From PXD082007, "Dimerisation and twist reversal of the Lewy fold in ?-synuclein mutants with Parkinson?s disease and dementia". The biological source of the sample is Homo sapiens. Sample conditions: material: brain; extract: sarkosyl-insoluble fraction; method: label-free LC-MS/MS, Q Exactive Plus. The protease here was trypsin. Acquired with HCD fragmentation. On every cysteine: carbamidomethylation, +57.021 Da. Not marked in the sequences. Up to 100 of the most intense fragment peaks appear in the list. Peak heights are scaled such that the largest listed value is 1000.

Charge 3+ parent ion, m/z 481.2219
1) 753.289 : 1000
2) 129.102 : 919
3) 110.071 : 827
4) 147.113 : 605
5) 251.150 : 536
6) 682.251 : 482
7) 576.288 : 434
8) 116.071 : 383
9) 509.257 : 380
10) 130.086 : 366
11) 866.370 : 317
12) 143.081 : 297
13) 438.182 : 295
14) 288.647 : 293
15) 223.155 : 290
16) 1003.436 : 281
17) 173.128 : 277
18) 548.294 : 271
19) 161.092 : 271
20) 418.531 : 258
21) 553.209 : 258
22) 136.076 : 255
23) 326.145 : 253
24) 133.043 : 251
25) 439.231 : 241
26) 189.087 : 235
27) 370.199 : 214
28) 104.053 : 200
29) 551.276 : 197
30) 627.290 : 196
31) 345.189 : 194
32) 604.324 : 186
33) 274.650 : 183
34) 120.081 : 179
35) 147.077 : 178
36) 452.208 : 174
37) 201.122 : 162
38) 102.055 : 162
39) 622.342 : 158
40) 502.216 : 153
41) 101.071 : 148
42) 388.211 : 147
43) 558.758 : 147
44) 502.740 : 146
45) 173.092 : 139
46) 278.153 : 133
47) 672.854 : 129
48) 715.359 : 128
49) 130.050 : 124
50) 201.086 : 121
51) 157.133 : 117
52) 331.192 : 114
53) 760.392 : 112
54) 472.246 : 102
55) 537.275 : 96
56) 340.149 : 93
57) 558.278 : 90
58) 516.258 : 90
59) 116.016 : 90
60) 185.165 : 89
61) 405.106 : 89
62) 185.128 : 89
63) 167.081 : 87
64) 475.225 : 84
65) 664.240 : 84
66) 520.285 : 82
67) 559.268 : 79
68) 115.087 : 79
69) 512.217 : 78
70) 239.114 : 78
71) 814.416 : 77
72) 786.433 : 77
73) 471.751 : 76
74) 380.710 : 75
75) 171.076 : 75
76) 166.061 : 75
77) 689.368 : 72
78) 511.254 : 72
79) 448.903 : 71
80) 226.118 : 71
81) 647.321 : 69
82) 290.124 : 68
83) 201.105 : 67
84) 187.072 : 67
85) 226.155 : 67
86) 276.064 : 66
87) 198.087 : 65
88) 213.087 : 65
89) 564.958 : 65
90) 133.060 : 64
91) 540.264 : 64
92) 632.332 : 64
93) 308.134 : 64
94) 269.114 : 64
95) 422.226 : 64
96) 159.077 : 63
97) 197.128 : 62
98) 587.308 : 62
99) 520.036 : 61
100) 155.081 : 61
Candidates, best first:
* STHLHLAEDCMK - 0.99
Chemical formula: C59H96N18O20S2
Backbone bonds with an ion: 11 of 11
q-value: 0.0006
From protein: Syntaxin-binding protein 1 (STXBP1, P61764)
Position in protein: 345-356
Species: Homo sapiens
Termini: one end was not made by the enzyme
Identified fragments: 102.055 imm. E, 104.053 imm. M, 110.071 imm. H, 129.102 y1-H2O, 130.086 y1-NH3, 133.043 imm. C(cam), 147.113 y1, 157.133 internal LA-CO, 161.092 a2, 171.076 b2-H2O, 173.092 internal AE-CO, 185.128 internal LA, 189.087 b2, 201.086 internal AE, 223.155 internal HL-CO, 239.114 internal TH, 251.150 internal HL, 276.064 internal DC, 278.153 y2, 288.647 b5(2+), 308.134 b3-H2O, 326.145 b3, 345.189 b6(2+), 380.710 b7(2+), 388.211 internal HLH, 405.106 internal EDC, 418.531 y10(3+), 438.182 y3, 439.231 b4, 452.208 y11(3+), 475.225 prec-H2O(3+), 502.216 y8(2+), 502.740 b9(2+), 548.294 a5, 553.209 y4, 558.278 b5-H2O, 558.758 y9(2+), 576.288 b5, 627.290 y10(2+), 664.240 y5-H2O, 682.251 y5, 689.368 b6, 753.289 y6, 866.370 y7, 1003.436 y8